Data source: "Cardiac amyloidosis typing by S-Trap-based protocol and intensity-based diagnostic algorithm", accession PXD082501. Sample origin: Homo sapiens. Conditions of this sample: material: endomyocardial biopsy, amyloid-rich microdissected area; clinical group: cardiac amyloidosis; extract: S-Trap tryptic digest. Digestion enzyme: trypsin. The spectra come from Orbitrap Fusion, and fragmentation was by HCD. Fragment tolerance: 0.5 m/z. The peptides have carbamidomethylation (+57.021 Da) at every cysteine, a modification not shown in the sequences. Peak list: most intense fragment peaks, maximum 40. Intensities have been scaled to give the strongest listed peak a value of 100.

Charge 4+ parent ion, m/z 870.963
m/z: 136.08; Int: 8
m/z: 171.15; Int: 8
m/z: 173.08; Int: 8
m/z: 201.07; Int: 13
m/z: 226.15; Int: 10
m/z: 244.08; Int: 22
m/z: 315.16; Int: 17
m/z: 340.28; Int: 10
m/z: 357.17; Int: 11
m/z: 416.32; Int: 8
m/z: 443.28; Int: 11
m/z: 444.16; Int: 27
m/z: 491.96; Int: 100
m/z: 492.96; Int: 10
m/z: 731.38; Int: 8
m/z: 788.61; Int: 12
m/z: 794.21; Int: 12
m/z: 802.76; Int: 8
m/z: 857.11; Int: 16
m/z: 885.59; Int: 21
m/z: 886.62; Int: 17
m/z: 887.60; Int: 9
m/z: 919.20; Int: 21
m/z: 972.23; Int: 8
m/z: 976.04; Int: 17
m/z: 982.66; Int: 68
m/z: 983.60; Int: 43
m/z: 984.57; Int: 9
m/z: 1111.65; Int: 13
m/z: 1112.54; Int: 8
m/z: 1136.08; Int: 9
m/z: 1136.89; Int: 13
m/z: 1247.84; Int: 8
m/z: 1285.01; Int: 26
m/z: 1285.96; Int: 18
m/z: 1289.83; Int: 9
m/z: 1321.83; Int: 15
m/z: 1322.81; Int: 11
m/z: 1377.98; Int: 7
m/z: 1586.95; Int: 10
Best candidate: AENEIGIGEPSLPSRPVVAKDPIEPPGPPTNFR
Confidence in the match: good, 90%
Other candidates: none
PTMs: none
Chemical formula: C155H246N42O49
Calculated mass: 3479.8049 Da
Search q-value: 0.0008
From protein: Titin (TTN, Q8WZ42)
Taxon: Homo sapiens
Precursor neutral mass: 3479.823 Da
Residues whose order the peaks leave open: A1-E2, I5-I7, G8-E9, P10-L12, P13-D21, P22-I23, P28-R33
Peak assignments:
mz,ion
731.38,y6
788.61,y7
885.59,y8
443.28,y8(2+)
982.66,y9
491.96,y9(2+)
1111.65,y10
1321.83,y12
1136.08,y21(2+)
1285.01,y24(2+)
857.11,y24(3+)
1377.98,y26(2+)
919.20,y26(3+)
201.07,b2
315.16,b3
444.16,b4
173.08,a2
416.32,a4
1289.83,b13-H2O or b25-H2O(2+)
983.60,y9 isotope
1112.54,y10 isotope
1322.81,y12 isotope